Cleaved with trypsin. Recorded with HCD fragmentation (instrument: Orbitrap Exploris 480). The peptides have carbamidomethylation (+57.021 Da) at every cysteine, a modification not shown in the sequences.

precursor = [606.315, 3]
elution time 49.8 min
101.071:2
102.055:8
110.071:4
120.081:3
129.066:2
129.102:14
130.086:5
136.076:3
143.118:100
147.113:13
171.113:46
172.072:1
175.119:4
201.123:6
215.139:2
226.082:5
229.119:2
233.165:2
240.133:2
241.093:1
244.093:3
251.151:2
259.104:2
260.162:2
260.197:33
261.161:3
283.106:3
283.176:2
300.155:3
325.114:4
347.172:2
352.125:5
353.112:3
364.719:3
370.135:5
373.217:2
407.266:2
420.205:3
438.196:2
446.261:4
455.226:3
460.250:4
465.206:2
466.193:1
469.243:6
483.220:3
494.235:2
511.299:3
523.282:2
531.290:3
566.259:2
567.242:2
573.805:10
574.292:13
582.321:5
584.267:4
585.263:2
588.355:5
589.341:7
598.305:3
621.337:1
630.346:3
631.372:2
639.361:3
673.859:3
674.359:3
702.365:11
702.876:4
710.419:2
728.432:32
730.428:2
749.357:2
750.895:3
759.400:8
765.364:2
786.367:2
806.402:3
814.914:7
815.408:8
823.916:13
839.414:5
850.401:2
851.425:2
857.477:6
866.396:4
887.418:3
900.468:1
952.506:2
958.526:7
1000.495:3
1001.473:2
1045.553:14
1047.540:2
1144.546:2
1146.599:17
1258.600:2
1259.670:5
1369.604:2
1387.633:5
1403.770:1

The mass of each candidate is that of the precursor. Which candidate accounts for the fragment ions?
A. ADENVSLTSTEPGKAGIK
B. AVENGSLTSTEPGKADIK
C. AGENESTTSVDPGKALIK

B. b and y ion matches: 2 for A, 20 for B and 3 for C.

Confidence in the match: near certain, 99%
Peak identities: immonium E = 102.06, y1-H2O = 129.10, y1-NH3 = 130.09, a2 = 143.12, y1 = 147.11, b2 = 171.11, int NG = 172.07, int SL = 201.12, int LT = 215.14, int EN-H2O = 226.08, int VE = 229.12, int NGS-H2O = 241.09, int EN = 244.09, int NGS = 259.10, y2 = 260.20, int PGK = 283.18, b3 = 300.16, y7^2 = 364.72, y4 = 446.26, int PGKAD = 469.24, y10^2 = 523.28, y11^2 = 573.81, int PGKADI = 582.32, y12-H2O^2 = 621.34, y12^2 = 630.35, y6 = 631.37, y13^2 = 673.86, y13^2 isotope = 674.36, y14^2 = 702.37, y7-H2O = 710.42, y7 = 728.43, y15^2 = 759.40, y16-H2O^2 = 814.91, y16-NH3^2 = 815.41, y16^2 = 823.92, y8 = 857.48, y9 = 958.53, y10 = 1045.55, y11 = 1146.60, y12 = 1259.67